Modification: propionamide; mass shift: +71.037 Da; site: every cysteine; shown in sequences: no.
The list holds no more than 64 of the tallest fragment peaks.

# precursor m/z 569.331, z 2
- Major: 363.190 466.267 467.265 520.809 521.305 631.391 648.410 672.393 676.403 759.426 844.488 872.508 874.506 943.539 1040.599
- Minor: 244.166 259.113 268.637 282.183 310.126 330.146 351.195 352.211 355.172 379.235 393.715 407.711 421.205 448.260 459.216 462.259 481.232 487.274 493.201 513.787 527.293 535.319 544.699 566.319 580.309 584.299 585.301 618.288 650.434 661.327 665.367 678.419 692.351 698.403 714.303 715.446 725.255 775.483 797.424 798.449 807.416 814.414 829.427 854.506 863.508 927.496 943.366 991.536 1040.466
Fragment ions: 363.190: y3 +SEK | 462.259: y4 +V | 672.393: y6 +PL | 759.426: y7 +S | 872.508: y8 +I | 943.539: y9 +A | 1040.599: y10 +P | 520.809: y10(2+) | 379.235: b4 | 466.267: b5 +S | 676.403: b7 +PL | 775.483: b8 +V | 991.536: b10 +SE | 854.506: y8-18 | 448.260: b5-18 | 844.488: b9-18 | 648.410: a7 | 282.183: int. PAI
Likeliest peptide: PPAISPLVSEK
Match confidence: 0.99
Mods: none
Calculated monoisotopic mass: 1136.6441 Da
Share of listed intensity explained: 53%
Bonds covered: 8 of 10
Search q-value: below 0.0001
From protein: Ubiquitin carboxyl-terminal hydrolase 10 (USP10, Q14694)
Protein's organism: Homo sapiens
Specificity: one end was not made by the enzyme
Residues the ladder does not order: P6-L7, S9-E10

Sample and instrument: The sample was sourced from Homo sapiens. Sample conditions: material: cerebral cortex; clinical group: chronic traumatic encephalopathy; extract: sarkosyl-insoluble fraction. Protease for the digest: trypsin. MS instrument: timsTOF Pro.